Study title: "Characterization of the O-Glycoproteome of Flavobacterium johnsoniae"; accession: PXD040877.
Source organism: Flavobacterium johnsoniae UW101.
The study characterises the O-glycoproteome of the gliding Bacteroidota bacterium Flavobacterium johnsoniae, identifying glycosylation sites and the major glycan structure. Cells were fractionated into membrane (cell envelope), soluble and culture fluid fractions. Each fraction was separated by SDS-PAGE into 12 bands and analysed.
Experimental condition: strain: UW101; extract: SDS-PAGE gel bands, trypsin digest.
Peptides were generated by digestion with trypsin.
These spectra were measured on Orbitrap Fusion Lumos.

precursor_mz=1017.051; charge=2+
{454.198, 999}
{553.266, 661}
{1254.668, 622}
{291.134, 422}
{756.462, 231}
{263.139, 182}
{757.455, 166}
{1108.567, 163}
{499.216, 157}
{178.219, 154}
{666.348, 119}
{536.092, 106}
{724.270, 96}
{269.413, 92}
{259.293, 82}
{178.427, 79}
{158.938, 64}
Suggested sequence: [Delta:H(2)C(2)]-TYYVLLPGGSAEPTVAQIK [uncertain]
Measured neutral mass: 2032.087 Da
Annotated peaks:
  263.139 a2
  291.134 b2
  454.198 b3
  499.216 internal PGGSAE
  553.266 b4
  666.348 b5
  756.462 y7
  1254.668 y13